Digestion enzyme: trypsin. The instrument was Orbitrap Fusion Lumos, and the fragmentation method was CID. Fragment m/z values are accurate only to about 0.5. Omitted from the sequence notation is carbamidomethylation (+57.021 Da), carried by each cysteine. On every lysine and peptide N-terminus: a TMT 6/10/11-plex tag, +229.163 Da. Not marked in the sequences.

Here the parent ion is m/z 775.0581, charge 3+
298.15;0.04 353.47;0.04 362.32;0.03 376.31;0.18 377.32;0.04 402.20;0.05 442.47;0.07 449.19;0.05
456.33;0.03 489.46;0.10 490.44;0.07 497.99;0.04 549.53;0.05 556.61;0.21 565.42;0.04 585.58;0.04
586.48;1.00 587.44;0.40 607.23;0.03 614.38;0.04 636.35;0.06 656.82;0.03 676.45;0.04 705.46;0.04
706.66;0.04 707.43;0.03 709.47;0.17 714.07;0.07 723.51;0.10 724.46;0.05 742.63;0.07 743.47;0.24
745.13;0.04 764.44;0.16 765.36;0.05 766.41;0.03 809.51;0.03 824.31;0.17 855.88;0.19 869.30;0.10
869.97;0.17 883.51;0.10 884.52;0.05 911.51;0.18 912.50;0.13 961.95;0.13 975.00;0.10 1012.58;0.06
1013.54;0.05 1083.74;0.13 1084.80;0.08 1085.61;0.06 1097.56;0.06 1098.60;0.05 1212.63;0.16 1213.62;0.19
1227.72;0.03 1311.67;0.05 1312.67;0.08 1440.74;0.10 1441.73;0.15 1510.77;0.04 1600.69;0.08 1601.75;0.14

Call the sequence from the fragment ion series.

The neutral mass of the precursor (m/z 775.0581, 3+) is 2322.152 Da.

Beginning at water plus a proton (19.018), read the y ions from the C-terminus:
y1 376.31: +357.29 = K(+229.16)
y2 489.46: +113.15 = L/I
y3 586.48: +97.02 = P
y4 723.51: +137.03 = H
y6 1012.58: +289.07 = perhaps C(+57.02) + E (order unknown)
Subtract the last y ion from the whole peptide (MH+): 1310.58 = a gap that this step does not resolve

b ladder as read from the N-terminus, with a proton (1.007) as the base:
b2 402.20: +401.19 = perhaps A + T, or D + G, after taking off the terminal +229.16 (order unknown)
b3 565.42: +163.22 = Y
b4 636.35: +70.93 = A
b5 764.44: +128.09 = Q
b6 911.51: +147.07 = F
b7 1097.56: +186.05 = W
b8 1212.63: +115.07 = D
b9 1311.67: +99.04 = V
b10 1440.74: +129.07 = E
b11 1600.69: +159.95 = C(+57.02)

Together the steps give <gap 401.19>YAQFWDVECHPLK, with each open stretch written as its mass. Read L as L or I.

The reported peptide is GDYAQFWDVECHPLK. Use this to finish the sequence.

(+229.16)-GD weighs 401.211, for the gap of 401.19.
Calculated mass 2322.151 Da; observed 2322.152 Da.

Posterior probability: 99%
Fragment annotation: 376.31 y1 +K | 489.46 y2 +L | 586.48 y3 +P | 723.51 y4 +H | 362.32 y4 2+ | 442.47 y5 2+ +C | 1012.58 y6 +E | 556.61 y7 2+ +V | 961.95 y13 2+ | 402.20 b2 +GD | 565.42 b3 +Y | 636.35 b4 +A | 764.44 b5 +Q | 911.51 b6 +F | 1097.56 b7 +W | 549.53 b7 2+ | 1212.63 b8 +D | 1311.67 b9 +V | 1440.74 b10 +E | 1600.69 b11 +C | 869.30 b12 2+ +H | 705.46 y4-H2O | 883.51 y5 or a6 | 377.32 y1 13C | 587.44 y3 13C | 724.46 y4 13C | 765.36 b5 13C | 912.50 b6 13C | 1098.60 b7 13C